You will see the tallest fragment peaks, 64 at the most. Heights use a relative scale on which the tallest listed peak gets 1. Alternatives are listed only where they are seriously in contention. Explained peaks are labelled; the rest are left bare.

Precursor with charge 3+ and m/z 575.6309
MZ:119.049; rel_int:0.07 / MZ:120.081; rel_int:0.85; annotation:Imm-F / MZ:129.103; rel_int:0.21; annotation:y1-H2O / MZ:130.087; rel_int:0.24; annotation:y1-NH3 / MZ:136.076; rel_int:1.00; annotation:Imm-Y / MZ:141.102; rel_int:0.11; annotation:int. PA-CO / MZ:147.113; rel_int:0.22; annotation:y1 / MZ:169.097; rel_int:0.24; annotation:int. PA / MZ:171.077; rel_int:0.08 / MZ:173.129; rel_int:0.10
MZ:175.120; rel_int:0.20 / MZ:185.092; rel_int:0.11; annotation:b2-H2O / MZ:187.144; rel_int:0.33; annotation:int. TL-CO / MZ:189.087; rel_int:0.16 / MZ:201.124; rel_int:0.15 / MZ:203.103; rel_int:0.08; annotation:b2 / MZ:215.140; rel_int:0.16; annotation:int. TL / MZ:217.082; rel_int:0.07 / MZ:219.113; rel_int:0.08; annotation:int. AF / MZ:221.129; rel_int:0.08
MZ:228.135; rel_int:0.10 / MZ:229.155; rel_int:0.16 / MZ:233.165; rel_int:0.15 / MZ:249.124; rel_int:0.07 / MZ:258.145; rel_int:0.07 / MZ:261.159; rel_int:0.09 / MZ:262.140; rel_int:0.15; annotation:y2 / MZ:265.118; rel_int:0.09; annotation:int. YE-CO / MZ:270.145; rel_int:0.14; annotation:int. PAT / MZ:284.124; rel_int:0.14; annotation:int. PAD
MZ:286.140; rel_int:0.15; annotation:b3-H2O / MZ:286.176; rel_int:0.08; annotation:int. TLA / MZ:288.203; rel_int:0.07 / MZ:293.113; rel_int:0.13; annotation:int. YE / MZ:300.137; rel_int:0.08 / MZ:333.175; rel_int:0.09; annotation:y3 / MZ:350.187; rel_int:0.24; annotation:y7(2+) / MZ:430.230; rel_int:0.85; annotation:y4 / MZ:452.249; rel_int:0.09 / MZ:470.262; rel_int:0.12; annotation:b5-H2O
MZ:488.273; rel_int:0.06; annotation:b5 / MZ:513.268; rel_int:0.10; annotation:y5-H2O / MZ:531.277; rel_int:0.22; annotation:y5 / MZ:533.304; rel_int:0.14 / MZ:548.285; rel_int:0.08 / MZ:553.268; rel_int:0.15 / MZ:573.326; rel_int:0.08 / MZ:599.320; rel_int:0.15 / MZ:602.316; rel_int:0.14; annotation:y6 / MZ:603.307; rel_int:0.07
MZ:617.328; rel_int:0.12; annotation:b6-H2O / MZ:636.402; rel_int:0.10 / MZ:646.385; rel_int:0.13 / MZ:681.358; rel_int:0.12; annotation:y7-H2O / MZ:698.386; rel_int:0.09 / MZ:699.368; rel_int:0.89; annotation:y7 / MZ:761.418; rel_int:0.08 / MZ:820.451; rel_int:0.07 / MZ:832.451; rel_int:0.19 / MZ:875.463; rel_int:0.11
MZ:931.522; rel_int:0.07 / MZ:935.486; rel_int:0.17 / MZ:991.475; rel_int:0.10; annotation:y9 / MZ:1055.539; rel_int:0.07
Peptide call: TTTLAFVYEPATPADK
Assignment confidence: confident
Other possibilities: none found
Calculated mass: 1723.8669 Da | Precursor mass error: +2.3 ppm | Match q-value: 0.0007 | Measured neutral mass: 1723.871 Da | Peptide ends: one end was not made by the enzyme | Residues the ladder does not order: T3-A5, F6-V7, Y8-E9

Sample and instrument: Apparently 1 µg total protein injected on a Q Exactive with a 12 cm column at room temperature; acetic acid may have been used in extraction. The proteins were cleaved with trypsin. Fragmentation: HCD.